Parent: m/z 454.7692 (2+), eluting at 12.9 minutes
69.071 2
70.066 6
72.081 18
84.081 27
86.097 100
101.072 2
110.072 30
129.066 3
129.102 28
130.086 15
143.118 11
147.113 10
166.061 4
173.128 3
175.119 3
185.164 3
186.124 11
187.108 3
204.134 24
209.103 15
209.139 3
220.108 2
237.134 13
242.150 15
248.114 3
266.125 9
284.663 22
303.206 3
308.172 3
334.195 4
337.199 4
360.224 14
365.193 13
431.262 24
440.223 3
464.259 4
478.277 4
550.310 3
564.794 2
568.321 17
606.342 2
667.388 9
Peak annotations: 147.11 y1; 204.13 y2; 303.21 y3; 360.22 y4; 431.26 y5; 568.32 y6; 284.66 y6²⁺; 667.39 y7; 334.20 y7²⁺; 129.07 b2; 242.15 b3; 478.28 b5; 606.34 b7; 129.10 y1-H2O; 130.09 y1-NH3; 186.12 y2-H2O; 187.11 y2-NH3; 101.07 a2; 209.10 internal-HA; 209.14 internal-VH-CO; 237.13 internal-VH; 266.13 internal-HAG; 308.17 internal-VHA; 365.19 internal-VHAG; 72.08 V immonium; 84.08 K-NH3 immonium; 86.10 L/I immonium; 110.07 H immonium
Best candidate: AGIVHAGVGK
Confidence: secure
Other candidates: none close
Molecular formula: C40H69N13O11; Theoretical neutral mass: 907.5240 Da; Error: -0.1 ppm; Intensity explained: 90%; Bond coverage: 8 of 9; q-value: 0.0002

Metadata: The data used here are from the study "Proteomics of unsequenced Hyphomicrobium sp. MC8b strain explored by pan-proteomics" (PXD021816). Sample organism: Hyphomicrobium sp. MC8b. Enzyme: trypsin. Source instrument: Q Exactive HF.